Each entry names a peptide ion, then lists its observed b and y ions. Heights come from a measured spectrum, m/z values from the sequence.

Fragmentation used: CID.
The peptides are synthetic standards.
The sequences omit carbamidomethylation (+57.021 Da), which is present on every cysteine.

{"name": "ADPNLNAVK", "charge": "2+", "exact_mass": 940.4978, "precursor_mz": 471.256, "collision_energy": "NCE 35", "MZ": [147.113, 187.071, 216.134, 246.181, 284.124, 317.218, 378.224, 398.167, 431.261, 435.738, 511.251, 544.345, 625.294, 658.388, 696.331, 755.441, 795.400, 870.468], "abundance": [1, 3, 1, 1, 1, 1, 100, 1, 1, 1, 1, 1, 1, 1, 1, 12, 1, 1], "ann": ["y1", "b2", "y4(2+)", "y2", "b3", "y3", "y7(2+)", "b4", "y4", "y8(2+)", "b5", "y5", "b6", "y6", "b7", "y7", "b8", "y8"]}

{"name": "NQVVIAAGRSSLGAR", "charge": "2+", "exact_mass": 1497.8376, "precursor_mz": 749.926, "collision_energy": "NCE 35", "MZ": [243.109, 246.156, 303.178, 342.177, 402.228, 416.262, 437.746, 441.246, 455.267, 473.265, 503.294, 529.807, 542.299, 554.330, 579.341, 590.326, 625.367, 627.352, 692.905, 753.425, 803.448, 874.485, 909.526, 945.522, 996.559, 1058.607, 1083.591, 1157.675, 1196.675, 1253.696, 1256.743, 1324.733], "abundance": [57, 2, 7, 100, 4, 11, 12, 31, 13, 17, 16, 10, 4, 12, 20, 43, 13, 39, 23, 1, 8, 13, 32, 24, 7, 25, 12, 24, 36, 11, 5, 61], "ann": ["b2", "y2", "y3", "b3", "y8(2+)", "y4", "y9(2+)", "b4", "b9(2+)", "y10(2+)", "y5", "y11(2+)", "b11(2+)", "b5", "y12(2+)", "y6", "b6", "b13(2+)", "y14(2+)", "b8", "y8", "y9", "b9", "y10", "b10", "y11", "b11", "y12", "b12", "b13", "y13", "b14"]}

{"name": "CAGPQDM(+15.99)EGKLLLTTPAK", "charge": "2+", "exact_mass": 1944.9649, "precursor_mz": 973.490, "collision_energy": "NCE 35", "MZ": [289.096, 315.203, 386.149, 416.250, 492.826, 514.208, 517.298, 521.337, 602.260, 629.235, 630.382, 658.802, 659.376, 715.344, 716.889, 743.466, 765.868, 776.270, 780.919, 816.392, 829.445, 856.550, 857.956, 864.918, 893.474, 900.437, 905.313, 962.334, 984.645, 1041.667, 1090.429, 1170.709, 1203.513, 1316.597, 1317.745, 1429.681, 1432.772, 1530.729, 1560.830, 1631.777, 1657.883, 1714.904, 1799.867], "abundance": [1, 22, 2, 16, 1, 7, 20, 1, 2, 16, 37, 13, 13, 8, 4, 21, 5, 8, 4, 8, 34, 15, 100, 2, 9, 21, 8, 2, 8, 16, 5, 19, 5, 20, 37, 19, 14, 11, 1, 19, 1, 1, 3], "ann": ["b3", "y3", "b4", "y4", "y9(2+)", "b5", "y5", "y10(2+)", "b11(2+)", "b6", "y6", "b12(2+)", "y12(2+)", "b13(2+)", "y13(2+)", "y7", "b14(2+)", "b7", "y14(2+)", "b15(2+)", "y15(2+)", "y8", "y16(2+)", "b16(2+)", "y17(2+)", "b17(2+)", "b8", "b9", "y9", "y10", "b10", "y11", "b11", "b12", "y12", "b13", "y13", "b14", "y14", "b15", "y15", "y16", "b17"]}

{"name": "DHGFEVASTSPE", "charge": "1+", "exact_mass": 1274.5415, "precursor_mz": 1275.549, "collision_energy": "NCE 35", "MZ": [433.193, 457.183, 520.225, 586.226, 591.262, 685.294, 690.330, 756.331, 819.373, 843.363, 944.411, 966.441, 1031.443, 1128.496, 1160.522], "abundance": [4, 7, 1, 22, 9, 68, 6, 100, 1, 48, 39, 5, 70, 6, 6], "ann": ["y4", "b4", "y5", "b5", "y6", "b6", "y7", "b7", "y8", "b8", "b9", "y9", "b10", "b11", "y11"]}

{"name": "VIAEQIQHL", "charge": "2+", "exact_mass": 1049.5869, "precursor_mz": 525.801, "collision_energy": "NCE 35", "MZ": [213.160, 269.161, 284.197, 319.685, 384.206, 397.219, 413.239, 419.725, 460.253, 476.267, 510.303, 541.298, 638.362, 654.382, 767.405, 782.441, 838.442, 919.500, 951.526], "abundance": [28, 11, 7, 1, 1, 9, 11, 11, 29, 7, 13, 6, 12, 11, 19, 10, 100, 3, 1], "ann": ["b2", "y2", "b3", "y5(2+)", "y6(2+)", "y3", "b4", "y7(2+)", "b8(2+)", "y8(2+)", "y4", "b5", "y5", "b6", "y6", "b7", "y7", "b8", "y8"]}

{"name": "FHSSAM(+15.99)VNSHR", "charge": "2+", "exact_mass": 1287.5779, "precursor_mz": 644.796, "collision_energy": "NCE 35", "MZ": [285.135, 312.178, 372.167, 380.182, 399.210, 415.701, 489.211, 502.733, 513.253, 530.236, 557.740, 571.262, 759.357, 776.340, 830.394, 890.383, 917.426, 1004.458, 1114.474, 1141.517], "abundance": [56, 11, 7, 3, 18, 6, 2, 19, 32, 36, 13, 35, 11, 17, 31, 4, 39, 100, 8, 12], "ann": ["b2", "y2", "b3", "y6(2+)", "y3", "y7(2+)", "b9(2+)", "y9(2+)", "y4", "b5", "b10(2+)", "y10(2+)", "y6", "b7", "y7", "b8", "y8", "y9", "b10", "y10"]}

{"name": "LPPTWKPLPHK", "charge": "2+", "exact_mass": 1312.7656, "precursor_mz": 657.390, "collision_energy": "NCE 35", "MZ": [211.144, 284.172, 296.184, 308.197, 360.232, 362.213, 381.224, 409.245, 410.739, 453.271, 467.281, 494.309, 503.795, 515.808, 552.322, 584.337, 591.361, 595.324, 600.848, 719.456, 723.419, 820.472, 905.536, 933.556, 1006.583, 1030.608, 1103.636, 1167.667, 1200.689], "abundance": [2, 3, 1, 1, 1, 1, 4, 2, 1, 1, 1, 3, 1, 2, 16, 7, 20, 6, 100, 4, 3, 1, 4, 5, 2, 1, 25, 3, 1], "ann": ["b2", "y2", "y5(2+)", "b3", "y6(2+)", "b6(2+)", "y3", "b4", "b7(2+)", "y7(2+)", "b8(2+)", "y4", "y8(2+)", "b9(2+)", "y9(2+)", "b10(2+)", "y5", "b5", "y10(2+)", "y6", "b6", "b7", "y7", "b8", "y8", "b9", "y9", "b10", "y10"]}

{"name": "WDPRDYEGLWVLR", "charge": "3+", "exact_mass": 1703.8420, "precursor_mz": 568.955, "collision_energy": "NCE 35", "MZ": [175.119, 194.139, 287.179, 288.203, 302.114, 343.721, 372.232, 387.271, 399.166, 417.182, 481.704, 510.215, 518.285, 555.267, 573.351, 575.798, 653.849, 659.796, 670.294, 686.435, 702.375, 743.456, 759.889, 765.872, 833.358, 872.499, 962.400, 1019.422, 1035.562, 1132.506], "abundance": [7, 1, 16, 17, 17, 11, 9, 27, 3, 5, 8, 7, 9, 15, 17, 2, 4, 9, 7, 5, 100, 19, 4, 4, 5, 5, 8, 3, 1, 7], "ann": ["y1", "y3(2+)", "y4(2+)", "y2", "b2", "y5(2+)", "y6(2+)", "y3", "b3", "b6(2+)", "b7(2+)", "b8(2+)", "y8(2+)", "b4", "y4", "y9(2+)", "y10(2+)", "b10(2+)", "b5", "y5", "y11(2+)", "y6", "y12(2+)", "b12(2+)", "b6", "y7", "b7", "b8", "y8", "b9"]}

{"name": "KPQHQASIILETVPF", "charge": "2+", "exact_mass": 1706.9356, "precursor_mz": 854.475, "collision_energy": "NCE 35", "MZ": [263.139, 354.214, 362.207, 389.204, 463.255, 491.272, 502.288, 592.298, 619.331, 623.351, 677.872, 690.368, 723.409, 741.901, 771.936, 777.400, 790.428, 818.466, 890.484, 1003.568, 1018.582, 1089.619, 1116.652, 1217.678, 1245.695, 1346.743, 1354.737, 1445.811, 1482.795, 1542.864, 1579.848], "abundance": [1, 1, 2, 1, 4, 1, 1, 3, 1, 4, 5, 2, 15, 91, 100, 25, 4, 6, 1, 1, 1, 1, 2, 1, 5, 2, 2, 1, 5, 1, 1], "ann": ["y2", "b3", "y3", "b7(2+)", "y4", "b4", "b9(2+)", "y5", "b5", "b11(2+)", "y12(2+)", "b6", "b13(2+)", "y13(2+)", "b14(2+)", "b7", "y14(2+)", "y7", "b8", "b9", "y9", "y10", "b10", "y11", "b11", "b12", "y12", "b13", "y13", "b14", "y14"]}

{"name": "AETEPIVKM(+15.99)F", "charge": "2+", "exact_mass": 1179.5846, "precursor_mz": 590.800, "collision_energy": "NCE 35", "MZ": [166.086, 201.087, 302.135, 313.122, 327.188, 375.715, 431.177, 440.236, 441.217, 490.760, 508.260, 528.230, 540.285, 555.281, 641.314, 653.369, 740.383, 750.422, 868.477, 879.464, 980.512, 1015.513, 1109.555], "abundance": [1, 10, 8, 14, 1, 11, 22, 2, 63, 28, 100, 3, 28, 11, 15, 3, 29, 98, 15, 9, 15, 11, 1], "ann": ["y1", "b2", "b3", "y2", "y5(2+)", "y6(2+)", "b4", "y7(2+)", "y3", "y8(2+)", "b9(2+)", "b5", "y4", "y9(2+)", "b6", "y5", "b7", "y6", "b8", "y7", "y8", "b9", "y9"]}

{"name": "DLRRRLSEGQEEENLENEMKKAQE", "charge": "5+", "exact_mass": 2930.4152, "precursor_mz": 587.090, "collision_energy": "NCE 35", "MZ": [181.112, 193.113, 229.118, 233.145, 238.129, 271.164, 276.119, 288.481, 299.851, 302.177, 342.865, 347.156, 349.214, 361.872, 367.697, 369.510, 385.219, 404.558, 407.204, 432.218, 445.219, 447.573, 449.272, 475.251, 488.233, 489.240, 490.587, 513.794, 531.247, 533.601, 541.320, 542.305, 553.761, 571.615, 574.261, 603.346, 606.334, 609.310, 610.303, 616.948, 635.955, 652.324, 667.324, 670.855, 678.969, 690.338, 697.422, 707.980, 731.846, 733.353, 735.376, 745.674, 796.367, 797.708, 799.898, 810.506, 819.731, 849.742, 856.919, 860.888, 862.429, 863.429, 886.108, 897.538, 913.461, 928.795, 939.470, 953.428, 977.472, 1017.950, 1026.580, 1061.466, 1099.525, 1106.515, 1340.703, 1392.688], "abundance": [1, 1, 1, 1, 1, 1, 1, 1, 1, 1, 2, 1, 1, 1, 3, 1, 1, 36, 2, 2, 3, 58, 1, 3, 1, 9, 47, 3, 4, 100, 1, 5, 22, 26, 5, 4, 9, 15, 27, 1, 1, 6, 69, 15, 2, 2, 2, 1, 66, 24, 14, 1, 27, 9, 7, 1, 1, 1, 7, 14, 3, 1, 1, 1, 1, 1, 1, 1, 1, 1, 1, 1, 1, 1, 1, 1], "ann": ["b4(3+)", "b3(2+)", "b2", "b5(3+)", "y4(2+)", "b4(2+)", "y2", "y7(3+)", "b7(3+)", "y5(2+)", "b8(3+)", "y3", "b5(2+)", "b9(3+)", "y6(2+)", "y9(3+)", "b3", "b10(3+)", "y10(3+)", "y7(2+)", "y11(3+)", "b11(3+)", "b7(2+)", "y4", "y12(3+)", "y8(2+)", "b12(3+)", "b8(2+)", "y13(3+)", "b13(3+)", "b4", "b9(2+)", "y9(2+)", "b14(3+)", "y14(3+)", "y5", "b10(2+)", "b15(3+)", "y10(2+)", "y15(3+)", "y16(3+)", "b16(3+)", "y11(2+)", "b11(2+)", "y17(3+)", "b17(3+)", "b5", "y18(3+)", "y12(2+)", "b18(3+)", "b12(2+)", "y19(3+)", "y13(2+)", "y20(3+)", "b13(2+)", "b6", "b20(3+)", "y21(3+)", "b14(2+)", "y14(2+)", "b21(3+)", "y7", "b22(3+)", "b7", "b15(2+)", "b23(3+)", "y23(3+)", "y16(2+)", "y8", "y17(2+)", "b8", "y18(2+)", "b18(2+)", "y9", "b11", "b23(2+)"]}